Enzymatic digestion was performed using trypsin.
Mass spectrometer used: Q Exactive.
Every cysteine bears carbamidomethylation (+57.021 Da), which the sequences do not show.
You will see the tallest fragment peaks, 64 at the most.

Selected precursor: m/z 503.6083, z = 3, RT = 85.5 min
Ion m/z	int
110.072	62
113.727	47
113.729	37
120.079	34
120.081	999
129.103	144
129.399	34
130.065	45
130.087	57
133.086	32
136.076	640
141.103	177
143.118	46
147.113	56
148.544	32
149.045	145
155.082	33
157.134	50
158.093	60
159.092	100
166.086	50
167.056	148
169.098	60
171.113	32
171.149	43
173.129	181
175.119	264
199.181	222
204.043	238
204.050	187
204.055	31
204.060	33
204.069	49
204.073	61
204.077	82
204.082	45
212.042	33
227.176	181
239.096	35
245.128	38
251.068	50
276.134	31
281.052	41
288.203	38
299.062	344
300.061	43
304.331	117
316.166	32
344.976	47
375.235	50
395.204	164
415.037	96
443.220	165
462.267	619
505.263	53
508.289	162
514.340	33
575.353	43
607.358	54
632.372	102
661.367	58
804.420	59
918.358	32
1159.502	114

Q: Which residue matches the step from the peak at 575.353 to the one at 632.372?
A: Measured gap 57.019 versus residue mass 57.021: a match to glycine (G).

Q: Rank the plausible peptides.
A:
1) LLFPAYGDGISSLR, 0.99

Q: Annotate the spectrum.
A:
m/z 175.119: y1
m/z 288.203: y2
m/z 375.235: y3
m/z 462.267: y4
m/z 575.353: y5
m/z 632.372: y6
m/z 804.420: y8
m/z 227.176: b2
m/z 158.093: y1-NH3
m/z 199.181: a2
m/z 141.103: int(PA-CO)
m/z 143.118: int(GI-CO)
m/z 169.098: int(PA)
m/z 171.113: int(GI)
m/z 245.128: int(FP)
m/z 316.166: int(FPA)
m/z 120.081: F immonium
m/z 136.076: Y immonium